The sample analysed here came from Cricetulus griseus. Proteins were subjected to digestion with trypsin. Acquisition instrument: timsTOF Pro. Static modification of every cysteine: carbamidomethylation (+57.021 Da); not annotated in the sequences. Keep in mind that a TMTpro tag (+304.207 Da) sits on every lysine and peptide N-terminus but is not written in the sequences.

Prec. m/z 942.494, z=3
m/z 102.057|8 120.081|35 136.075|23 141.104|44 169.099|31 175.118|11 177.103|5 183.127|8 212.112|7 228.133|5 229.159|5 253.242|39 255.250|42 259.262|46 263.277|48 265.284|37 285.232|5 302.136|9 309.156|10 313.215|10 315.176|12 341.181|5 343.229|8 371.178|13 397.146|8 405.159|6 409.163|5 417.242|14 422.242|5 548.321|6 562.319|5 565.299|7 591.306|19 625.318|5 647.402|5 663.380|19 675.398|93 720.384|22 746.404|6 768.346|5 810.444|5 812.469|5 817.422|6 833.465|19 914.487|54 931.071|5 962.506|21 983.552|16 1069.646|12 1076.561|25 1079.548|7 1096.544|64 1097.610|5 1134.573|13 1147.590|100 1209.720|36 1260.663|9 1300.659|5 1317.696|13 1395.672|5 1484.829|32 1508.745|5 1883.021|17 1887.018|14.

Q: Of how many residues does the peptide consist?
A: Length: 25 residues.

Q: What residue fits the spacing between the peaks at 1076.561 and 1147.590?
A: Between the peaks lies a gap of 71.029, matching alanine (A), for which the residue mass is 71.037.

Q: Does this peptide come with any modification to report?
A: No modifications to list.

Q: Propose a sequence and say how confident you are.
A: AQSELENALGIGGFGYPAMAAINAR (confidence 99%)

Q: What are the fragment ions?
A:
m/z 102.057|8[n/a] 120.081|35[imm F] 136.075|23[imm Y] 141.104|44[n/a] 169.099|31[n/a] 175.118|11[y1] 177.103|5[n/a] 183.127|8[n/a] 212.112|7[n/a] 228.133|5[internal-GIG] 229.159|5[n/a] 253.242|39[n/a] 255.250|42[n/a] 259.262|46[n/a] 263.277|48[n/a] 265.284|37[n/a] 285.232|5[n/a] 302.136|9[n/a] 309.156|10[n/a] 313.215|10[n/a] 315.176|12[n/a] 341.181|5[n/a] 343.229|8[n/a] 371.178|13[n/a] 397.146|8[n/a] 405.159|6[n/a] 409.163|5[n/a] 417.242|14[n/a] 422.242|5[n/a] 548.321|6[n/a] 562.319|5[n/a] 565.299|7[n/a] 591.306|19[n/a] 625.318|5[n/a] 647.402|5[n/a] 663.380|19[n/a] 675.398|93[n/a] 720.384|22[b4] 746.404|6[y7] 768.346|5[n/a] 810.444|5[n/a] 812.469|5[n/a] 817.422|6[y8] 833.465|19[b5] 914.487|54[y9] 931.071|5[n/a] 962.506|21[b6] 983.552|16[n/a] 1069.646|12[n/a] 1076.561|25[b7] 1079.548|7[n/a] 1096.544|64[n/a] 1097.610|5[n/a] 1134.573|13[y11] 1147.590|100[b8] 1209.720|36[n/a] 1260.663|9[b9] 1300.659|5[b10-NH3] 1317.696|13[b10] 1395.672|5[y14] 1484.829|32[n/a] 1508.745|5[y15] 1883.021|17[n/a] 1887.018|14[n/a].

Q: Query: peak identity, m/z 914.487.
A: That peak, m/z 914.487, is y9: the last 9 residues (PAMAAINAR), charge 1+.